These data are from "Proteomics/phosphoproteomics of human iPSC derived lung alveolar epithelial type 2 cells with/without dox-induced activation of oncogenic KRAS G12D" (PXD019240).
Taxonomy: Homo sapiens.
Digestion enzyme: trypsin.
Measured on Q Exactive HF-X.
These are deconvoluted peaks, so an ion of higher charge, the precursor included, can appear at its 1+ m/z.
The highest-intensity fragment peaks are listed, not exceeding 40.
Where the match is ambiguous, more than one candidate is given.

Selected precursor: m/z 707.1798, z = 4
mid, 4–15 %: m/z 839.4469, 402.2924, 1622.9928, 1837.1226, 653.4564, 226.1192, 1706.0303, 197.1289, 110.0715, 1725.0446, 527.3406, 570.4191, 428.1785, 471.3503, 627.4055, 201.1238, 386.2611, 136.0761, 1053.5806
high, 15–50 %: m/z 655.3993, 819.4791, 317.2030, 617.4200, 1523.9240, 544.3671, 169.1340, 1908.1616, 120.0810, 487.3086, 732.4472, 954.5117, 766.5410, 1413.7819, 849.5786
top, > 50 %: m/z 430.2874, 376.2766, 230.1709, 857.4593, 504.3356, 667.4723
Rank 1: (+229.16)-SLPQSDPVLK(+229.16)VTLAVSDLQK(+229.16) (firm, 99%)
Chemical formula: C119[13C]12H224N27[15N]3O37; Calculated monoisotopic mass: 2824.6882 Da; Precursor error: +0.7 ppm; Cleavages seen: 16 of 19; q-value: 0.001; Taxon: Homo sapiens; Measured neutral mass: 2824.690 Da; Order taken from the database: S5-D6, L9-K10, T12-L13
Fragment assignments:
y1 376.2766
y2 504.3356
y3 617.4200
y4 732.4472
y5 819.4791
b1 317.2030
b2 430.2874
b3 527.3406
b4 655.3993
b6 857.4593
b7 954.5117
b8 1053.5806
b10 1523.9240
b11 1622.9928
b13 1837.1226
b14 1908.1616
y2-17 487.3086
b6-18 839.4469
b12-18 1706.0303
a2 402.2924
a4 627.4055
int. PV-28 169.1340
int. PV 197.1289
int. VT 201.1238
int. PQ 226.1192
int. PQSD 428.1785
int. LK(+229.16) 471.3503
int. VLK(+229.16) 570.4191
int. PVLK(+229.16) 667.4723
int. PVLK(+229.16)V 766.5410
intact tag 230.1709